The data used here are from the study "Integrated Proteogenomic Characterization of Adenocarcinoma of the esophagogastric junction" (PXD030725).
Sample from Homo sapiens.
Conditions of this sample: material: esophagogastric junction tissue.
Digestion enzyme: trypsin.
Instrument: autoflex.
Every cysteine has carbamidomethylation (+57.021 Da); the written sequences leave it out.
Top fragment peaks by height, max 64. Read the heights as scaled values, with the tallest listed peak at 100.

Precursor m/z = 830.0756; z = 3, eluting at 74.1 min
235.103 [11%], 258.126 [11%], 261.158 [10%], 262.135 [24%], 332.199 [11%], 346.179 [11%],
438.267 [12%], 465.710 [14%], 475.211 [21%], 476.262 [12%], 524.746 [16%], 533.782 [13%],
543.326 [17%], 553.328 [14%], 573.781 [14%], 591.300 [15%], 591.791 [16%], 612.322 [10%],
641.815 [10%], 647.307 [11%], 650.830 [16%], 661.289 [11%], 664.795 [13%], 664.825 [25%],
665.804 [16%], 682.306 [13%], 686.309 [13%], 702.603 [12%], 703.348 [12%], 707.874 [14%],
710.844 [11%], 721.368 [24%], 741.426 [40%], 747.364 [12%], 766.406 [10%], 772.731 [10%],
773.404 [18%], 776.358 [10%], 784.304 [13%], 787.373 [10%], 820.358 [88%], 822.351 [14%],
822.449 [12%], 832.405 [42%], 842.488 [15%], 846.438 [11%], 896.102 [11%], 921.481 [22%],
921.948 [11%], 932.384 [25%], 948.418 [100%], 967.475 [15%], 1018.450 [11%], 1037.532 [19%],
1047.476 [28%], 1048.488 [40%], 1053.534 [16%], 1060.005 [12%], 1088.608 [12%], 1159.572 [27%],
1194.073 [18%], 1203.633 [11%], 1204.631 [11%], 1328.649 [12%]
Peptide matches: {"TADQTSLHLVDFLVQNCGNLDK": "strong, 90%"}
Modifications: only the fixed ones | Chemical formula: C106H170N30O37S | Monoisotopic mass: 2487.2064 Da | Cleavages seen: 9 of 21 | Measured neutral mass: 2487.205 Da
Ions assigned:
y2 262.135
y8-18^2+ 465.710
b10^2+ 533.782
b11^2+ 591.300
b12^2+ 664.825
b13^2+ 721.368
y7 820.358
y8 948.418
b9 967.475
y9 1047.476
b19-18^2+ 1048.488
y21^2+ 1194.073
b12 1328.649